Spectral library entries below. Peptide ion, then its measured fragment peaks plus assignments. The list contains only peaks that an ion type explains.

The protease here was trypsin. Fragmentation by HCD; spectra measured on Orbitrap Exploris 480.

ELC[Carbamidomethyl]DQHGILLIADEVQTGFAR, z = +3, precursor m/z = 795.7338
101.0711   19 "imm Q"
102.0550   17 "a1"
120.0808   37 "imm F"
175.1188   48 "y1"
215.1383   29 "a2"
450.2455   44 "y4"
533.7535   25 "b9^2"
551.2958   61 "y5"
590.2963   18 "b10^2"
679.3544   100 "y6"
778.4207   59 "y7"
907.4630   36 "y8"
953.4036   36 "b8"
1022.4888   90 "y9"
1048.4923   29 "b9-H2O"
1066.4927   64 "b9"
1093.5271   97 "y10"
1161.5653   25 "b10-H2O"
1179.5784   69 "b10"
1206.6052   29 "y11"
Estimated confidence: firm, 99%